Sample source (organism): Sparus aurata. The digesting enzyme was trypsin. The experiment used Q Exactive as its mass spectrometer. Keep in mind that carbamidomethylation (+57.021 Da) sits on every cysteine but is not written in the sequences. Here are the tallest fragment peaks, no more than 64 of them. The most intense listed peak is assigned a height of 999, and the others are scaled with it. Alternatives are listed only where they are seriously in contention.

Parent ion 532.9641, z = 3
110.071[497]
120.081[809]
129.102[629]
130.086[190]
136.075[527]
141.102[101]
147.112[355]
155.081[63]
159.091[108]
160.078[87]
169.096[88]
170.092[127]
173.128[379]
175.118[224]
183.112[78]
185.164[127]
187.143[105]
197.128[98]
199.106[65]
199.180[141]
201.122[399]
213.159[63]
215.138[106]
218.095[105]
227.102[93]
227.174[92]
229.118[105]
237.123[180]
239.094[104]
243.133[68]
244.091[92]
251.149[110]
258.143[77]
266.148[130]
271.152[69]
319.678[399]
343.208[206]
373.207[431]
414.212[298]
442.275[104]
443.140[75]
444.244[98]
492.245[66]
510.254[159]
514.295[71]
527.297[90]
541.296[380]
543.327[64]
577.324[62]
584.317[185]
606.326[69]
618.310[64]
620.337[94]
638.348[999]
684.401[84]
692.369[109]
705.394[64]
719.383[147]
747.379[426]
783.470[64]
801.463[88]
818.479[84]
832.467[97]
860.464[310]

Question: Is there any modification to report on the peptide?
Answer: No, nothing to report.

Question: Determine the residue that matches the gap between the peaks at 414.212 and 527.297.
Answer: The gap is 113.085, which matches leucine or isoleucine (L/I), residue mass 113.084.

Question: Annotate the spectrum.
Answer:
147.112 y1
373.207 y3
444.244 y4
541.296 y5
271.152 y5²⁺
638.348 y6
319.678 y6²⁺
414.212 b3
527.297 b4
584.317 b5
747.379 b6
860.464 b7
577.324 b10²⁺
129.102 y1-H2O
130.086 y1-NH3
258.143 y2-H2O
620.337 y6-H2O
719.383 a6
832.467 a7
141.102 internal PA-CO
169.096 internal PA
185.164 internal IV-CO
197.128 internal VP
199.106 internal PE-CO
213.159 internal IV
227.102 internal PE
251.149 internal LH
266.148 internal PPA
492.245 internal PPAPE
110.071 Imm-H
136.075 Imm-Y

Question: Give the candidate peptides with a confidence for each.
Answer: {"YLHIGYIVPPAPEK": "confident"}

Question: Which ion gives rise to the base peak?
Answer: Assignment for m/z 638.348: y6, i.e. the last 6 residues (PPAPEK), charge 1+.

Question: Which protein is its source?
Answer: Sorting nexin-2 (SNX2, A0A671UT52), residues 188 to 201.

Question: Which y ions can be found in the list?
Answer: y1, y3, y4, y5 and y6.

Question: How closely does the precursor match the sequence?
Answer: Against the calculated m/z of 532.9643, the error is -0.4 ppm.